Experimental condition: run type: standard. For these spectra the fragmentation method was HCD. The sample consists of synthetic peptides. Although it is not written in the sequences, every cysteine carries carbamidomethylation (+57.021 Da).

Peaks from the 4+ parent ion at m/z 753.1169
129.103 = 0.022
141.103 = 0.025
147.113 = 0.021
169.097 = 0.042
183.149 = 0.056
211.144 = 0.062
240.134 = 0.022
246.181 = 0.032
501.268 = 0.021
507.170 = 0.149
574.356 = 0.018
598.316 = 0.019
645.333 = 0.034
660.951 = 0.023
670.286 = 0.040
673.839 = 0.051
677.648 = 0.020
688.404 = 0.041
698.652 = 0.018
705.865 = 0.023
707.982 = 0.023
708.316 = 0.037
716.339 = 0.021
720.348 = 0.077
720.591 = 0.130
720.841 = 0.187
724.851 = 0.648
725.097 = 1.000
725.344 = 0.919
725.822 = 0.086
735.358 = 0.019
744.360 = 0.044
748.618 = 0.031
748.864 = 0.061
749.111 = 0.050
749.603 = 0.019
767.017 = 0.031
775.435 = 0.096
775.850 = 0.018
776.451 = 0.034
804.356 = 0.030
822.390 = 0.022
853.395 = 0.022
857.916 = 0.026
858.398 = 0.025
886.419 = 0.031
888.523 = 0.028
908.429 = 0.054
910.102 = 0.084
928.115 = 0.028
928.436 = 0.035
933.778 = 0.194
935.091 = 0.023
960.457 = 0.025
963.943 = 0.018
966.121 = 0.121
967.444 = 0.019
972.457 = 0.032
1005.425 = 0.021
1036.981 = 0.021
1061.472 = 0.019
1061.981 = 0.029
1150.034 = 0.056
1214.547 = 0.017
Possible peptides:
1) IPAATKEPEEQTACHGPSGCLSNSLQVK, probability 0.99
Formula: C125H205N37O45S2
Monoisotopic mass: 3008.4332 Da
Error: +1.8 ppm
Matched intensity: 76%
Observed mass: 3008.438 Da
Residues the ladder does not order: T5-K6, P8-E9, C14-H15, P17-C20, S24-Q26
Peak identities: 129.103 is y1-H2O; 147.113 is y1; 183.149 is a2; 211.144 is b2; 240.134 is int(PAA); 246.181 is y2; 574.356 is y5; 645.333 is y12^2; 673.839 is y13^2; 688.404 is y6; 707.982 is b20^3; 708.316 is b20^3+i; 724.851 is y27^4; 725.097 is y27^4+i; 725.344 is y27^4+2i; 748.618 is parent-H2O^4; 748.864 is parent-NH3^4; 749.111 is parent-NH3^4+i; 767.017 is y21^3; 775.435 is y7; 822.390 is y15^2; 857.916 is y16^2; 886.419 is y24^3; 888.523 is y8; 908.429 is y17^2; 910.102 is y25^3; 933.778 is y26^3; 963.943 is y18-NH3^2; 966.121 is y27^3; 972.457 is y18^2; 1036.981 is y19^2; 1061.472 is b20^2; 1061.981 is b20^2+i; 1150.034 is y21^2; 1214.547 is y22^2